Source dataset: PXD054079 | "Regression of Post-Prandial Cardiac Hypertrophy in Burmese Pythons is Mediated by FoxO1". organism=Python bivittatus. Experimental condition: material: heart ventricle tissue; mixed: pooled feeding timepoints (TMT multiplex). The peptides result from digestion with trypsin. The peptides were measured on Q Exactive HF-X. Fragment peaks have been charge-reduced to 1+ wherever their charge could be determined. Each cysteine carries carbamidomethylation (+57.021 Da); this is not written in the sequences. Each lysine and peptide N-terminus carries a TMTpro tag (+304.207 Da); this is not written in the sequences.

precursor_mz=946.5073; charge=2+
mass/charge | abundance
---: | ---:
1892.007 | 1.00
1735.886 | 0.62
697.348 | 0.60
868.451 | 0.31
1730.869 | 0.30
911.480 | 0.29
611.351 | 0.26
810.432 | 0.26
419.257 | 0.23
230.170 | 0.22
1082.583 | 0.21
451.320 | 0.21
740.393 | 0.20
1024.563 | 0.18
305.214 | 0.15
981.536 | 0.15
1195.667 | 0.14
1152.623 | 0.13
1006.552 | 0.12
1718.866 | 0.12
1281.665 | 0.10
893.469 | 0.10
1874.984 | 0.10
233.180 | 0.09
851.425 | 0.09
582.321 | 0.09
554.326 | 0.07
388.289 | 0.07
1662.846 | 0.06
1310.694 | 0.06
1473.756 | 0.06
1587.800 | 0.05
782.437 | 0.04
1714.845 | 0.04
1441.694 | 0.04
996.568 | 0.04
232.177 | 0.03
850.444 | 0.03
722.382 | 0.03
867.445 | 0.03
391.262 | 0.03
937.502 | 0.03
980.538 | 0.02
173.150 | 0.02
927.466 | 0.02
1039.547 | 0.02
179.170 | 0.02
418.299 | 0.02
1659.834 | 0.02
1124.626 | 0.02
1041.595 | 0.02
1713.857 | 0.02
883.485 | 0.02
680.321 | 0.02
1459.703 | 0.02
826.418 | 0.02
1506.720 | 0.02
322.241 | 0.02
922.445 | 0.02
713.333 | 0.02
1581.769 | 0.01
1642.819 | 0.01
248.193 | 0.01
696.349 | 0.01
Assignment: NYDITIQECK 99%
Calculated monoisotopic mass: 1891.0006 Da
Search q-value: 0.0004
Protein's organism: Python bivittatus
Measured neutral mass: 1891.000 Da
Residues the ladder does not order: none
Interpreted peaks: cleaved tag at 305.214; a(1) at 391.262; b(1) at 419.257; y(1) at 451.320; a(2) at 554.326; b(2) at 582.321; y(2) at 611.351; b(3)-NH3 at 680.321; b(3) at 697.348; y(3)-H2O at 722.382; y(3) at 740.393; a(4) at 782.437; b(4) at 810.432; y(4)-H2O at 850.444; y(4)-NH3 at 851.425; y(4) at 868.451; a(5) at 883.485; b(5)-H2O at 893.469; b(5) at 911.480; parent-H2O(2+) at 937.502; y(5) at 981.536; a(6) at 996.568; b(6)-H2O at 1006.552; b(6) at 1024.563; y(6) at 1082.583; a(7) at 1124.626; b(7) at 1152.623; y(7) at 1195.667; b(8) at 1281.665; y(8) at 1310.694; b(9) at 1441.694; y(9) at 1473.756; parent at 1892.007